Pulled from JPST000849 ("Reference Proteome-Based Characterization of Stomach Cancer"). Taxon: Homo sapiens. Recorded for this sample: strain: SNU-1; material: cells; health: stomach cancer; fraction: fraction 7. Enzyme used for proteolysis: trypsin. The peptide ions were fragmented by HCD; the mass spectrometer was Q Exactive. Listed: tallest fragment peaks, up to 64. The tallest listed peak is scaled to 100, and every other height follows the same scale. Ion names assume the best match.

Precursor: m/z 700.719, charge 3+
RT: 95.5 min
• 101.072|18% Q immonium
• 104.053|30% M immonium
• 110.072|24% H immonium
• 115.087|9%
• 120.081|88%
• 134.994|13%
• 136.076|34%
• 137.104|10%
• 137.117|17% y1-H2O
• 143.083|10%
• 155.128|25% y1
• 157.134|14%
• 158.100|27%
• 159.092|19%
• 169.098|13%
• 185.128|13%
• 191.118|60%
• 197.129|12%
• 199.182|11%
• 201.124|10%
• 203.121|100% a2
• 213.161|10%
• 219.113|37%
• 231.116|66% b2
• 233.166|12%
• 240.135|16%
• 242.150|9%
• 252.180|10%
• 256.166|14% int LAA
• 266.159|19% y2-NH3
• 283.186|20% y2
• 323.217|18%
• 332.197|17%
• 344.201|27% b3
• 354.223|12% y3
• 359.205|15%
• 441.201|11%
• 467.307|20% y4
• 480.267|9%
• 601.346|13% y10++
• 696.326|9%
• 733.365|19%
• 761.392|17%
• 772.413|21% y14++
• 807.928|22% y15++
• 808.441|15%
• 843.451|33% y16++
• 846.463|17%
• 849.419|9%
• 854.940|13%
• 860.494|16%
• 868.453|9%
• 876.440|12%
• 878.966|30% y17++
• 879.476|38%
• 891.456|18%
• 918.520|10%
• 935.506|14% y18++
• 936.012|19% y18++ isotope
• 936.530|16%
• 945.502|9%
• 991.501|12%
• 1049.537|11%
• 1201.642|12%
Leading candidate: MVLAAAGGVEHQQLLDLAQK[Label:13C(6)15N(2)], probability 99%
PTMs: a heavy SILAC label on K20
Theoretical neutral mass: 2099.1289 Da
Intensity explained: 41%
Bond coverage: 10 of 19
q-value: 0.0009
Stretches of unproven order: M1-V2, G7-E10, H11-D16